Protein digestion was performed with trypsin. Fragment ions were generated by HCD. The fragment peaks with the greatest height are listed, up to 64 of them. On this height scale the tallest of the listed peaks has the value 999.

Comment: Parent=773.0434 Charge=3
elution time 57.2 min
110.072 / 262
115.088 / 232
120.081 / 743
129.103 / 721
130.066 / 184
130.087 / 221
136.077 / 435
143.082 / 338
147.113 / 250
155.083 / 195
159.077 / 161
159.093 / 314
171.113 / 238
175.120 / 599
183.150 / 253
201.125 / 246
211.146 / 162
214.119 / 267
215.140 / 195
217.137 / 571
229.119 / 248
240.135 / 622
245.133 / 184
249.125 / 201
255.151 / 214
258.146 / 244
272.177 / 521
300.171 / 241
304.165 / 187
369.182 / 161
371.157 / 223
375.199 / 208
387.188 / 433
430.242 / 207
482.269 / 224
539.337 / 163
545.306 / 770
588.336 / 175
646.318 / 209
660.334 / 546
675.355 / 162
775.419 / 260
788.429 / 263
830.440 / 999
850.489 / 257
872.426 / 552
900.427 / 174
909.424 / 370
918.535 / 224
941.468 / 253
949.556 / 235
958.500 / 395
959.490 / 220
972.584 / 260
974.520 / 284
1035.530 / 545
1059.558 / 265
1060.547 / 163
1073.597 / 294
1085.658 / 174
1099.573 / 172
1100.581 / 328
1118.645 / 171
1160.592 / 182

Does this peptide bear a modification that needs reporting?
No modification to report.

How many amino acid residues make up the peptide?
Number of residues: 23.

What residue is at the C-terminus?
The residue is arginine (R).

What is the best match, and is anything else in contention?
- GTVELPGTDGETTTQGLDGLAER - secure, 99%

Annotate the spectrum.
ion	m/z
y1	175.120
y2	304.165
y3	375.199
y5	545.306
y6	660.334
y8	830.440
y9	958.500
y10	1059.558
y11	1160.592
y18²⁺	909.424
b2	159.077
b3	258.146
b4	387.188
y9-NH3	941.468
y18-H2O²⁺	900.427
b3-H2O	240.135
b4-H2O	369.182
b5-H2O	482.269
int(PGTD)	371.157

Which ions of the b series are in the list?
b2, b3 and b4.